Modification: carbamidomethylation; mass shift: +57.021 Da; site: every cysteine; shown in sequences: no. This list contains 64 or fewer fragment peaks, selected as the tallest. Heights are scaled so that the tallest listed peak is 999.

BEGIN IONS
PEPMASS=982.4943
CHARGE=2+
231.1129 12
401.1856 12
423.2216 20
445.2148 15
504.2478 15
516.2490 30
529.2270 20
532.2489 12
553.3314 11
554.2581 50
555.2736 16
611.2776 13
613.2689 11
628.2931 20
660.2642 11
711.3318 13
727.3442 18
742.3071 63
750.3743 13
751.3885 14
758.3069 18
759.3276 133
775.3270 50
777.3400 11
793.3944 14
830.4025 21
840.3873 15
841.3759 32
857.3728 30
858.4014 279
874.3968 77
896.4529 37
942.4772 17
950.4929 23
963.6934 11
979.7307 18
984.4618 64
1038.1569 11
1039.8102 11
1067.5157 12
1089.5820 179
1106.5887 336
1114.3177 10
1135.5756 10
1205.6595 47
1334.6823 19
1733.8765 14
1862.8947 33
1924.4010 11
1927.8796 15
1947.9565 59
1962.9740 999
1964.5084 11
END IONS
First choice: VMVDANEVPIQK[hydroxyisobutyryl]MFEK 0.90
Calculated mass: 1962.9795 Da; Intensity explained: 45%; Protein: Glycine amidinotransferase, mitochondrial (Gatm, Q9D964); Protein positions: 370-385; Measured neutral mass: 1962.974 Da; Residues whose order the peaks leave open: V1-M2, V3-D4, P9-I10, Q11-K12, F14-K16
Assigned peaks: b2 at 231.11; y3 at 423.22; b4 at 445.21; b5 at 516.25; internal PIQK[hydroxyisobutyryl] at 553.33; y4 at 554.26; b6-NH3 at 613.27; b7-NH3 at 742.31; y5-H2O at 750.37; y12-H2O++ at 751.39; b7 at 759.33; a8 at 830.40; b8-H2O at 840.39; b8-NH3 at 841.38; b8 at 858.40; y6 at 896.45; y8-NH3 at 1089.58; y8 at 1106.59; y9 at 1205.66; y10 at 1334.68; y14 at 1733.88

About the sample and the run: Source species: Mus musculus. Conditions of this sample: material: kidney. Digestion was done with trypsin. Instrument | timsTOF Pro. Fragment m/z values are singly charged equivalents where a charge could be assigned, and as recorded otherwise.